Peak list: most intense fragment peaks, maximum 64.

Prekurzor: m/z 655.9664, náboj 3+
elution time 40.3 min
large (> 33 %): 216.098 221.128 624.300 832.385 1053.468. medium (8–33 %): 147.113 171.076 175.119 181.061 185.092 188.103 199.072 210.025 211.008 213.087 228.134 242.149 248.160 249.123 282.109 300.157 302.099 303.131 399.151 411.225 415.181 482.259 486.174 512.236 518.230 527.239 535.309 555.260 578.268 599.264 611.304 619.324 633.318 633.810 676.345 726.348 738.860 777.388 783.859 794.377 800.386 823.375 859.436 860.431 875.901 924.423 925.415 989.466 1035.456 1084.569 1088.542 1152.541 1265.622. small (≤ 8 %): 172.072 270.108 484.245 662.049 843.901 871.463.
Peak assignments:
147.11: y1 +K
248.16: y2 +T
411.23: y3 +Y
482.26: y4 +A
619.32: y5 +H
676.35: y6 +G
777.39: y7 +T
924.42: y8 +M(+15.99)
1053.47: y9 +E
527.24: y9 2+
1152.54: y10 +V
1265.62: y11 +L
633.32: y11 2+
726.35: y13 2+ +GE
783.86: y14 2+ +D
832.39: y15 2+ +P
555.26: y15 3+
875.90: y16 2+ +S
216.10: b2 +TN
303.13: b3 +S
860.43: y8-CH4SO
989.47: y9-CH4SO
1035.46: y9-H2O
518.23: y9-H2O 2+
1088.54: y10-CH4SO
624.30: y11-H2O 2+
800.39: y15-CH4SO 2+
823.38: y15-H2O 2+
843.90: y16-CH4SO 2+
199.07: b2-NH3
188.10: a2
185.09: internal SP
213.09: internal PD
270.11: internal PDG
300.16: internal GEL
302.10: internal DGE
399.15: internal PDGE
415.18: internal DGEL
512.24: internal PDGEL
611.30: internal PDGELV
Best candidate: TNSPDGELVEM(+15.99)TGHAYTK (prob. 0.99)
Molecular formula: C82H128N22O32S
Calculated mass: 1964.8786 Da
Cleavages seen: 15 of 17
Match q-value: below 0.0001
Organism: Ectocarpus siliculosus
Order taken from the database: T1-N2, G6-E7

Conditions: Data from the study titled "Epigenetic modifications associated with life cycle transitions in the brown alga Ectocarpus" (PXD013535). Taxonomy: Ectocarpus siliculosus. Sample details: strain: Ec32; material: histones from isolated nuclei; extract: acid-extracted histones, SDS-PAGE gel band, protease digest. The protease here was trypsin. Fragment spectra were generated by HCD and measured on Q Exactive HF-X.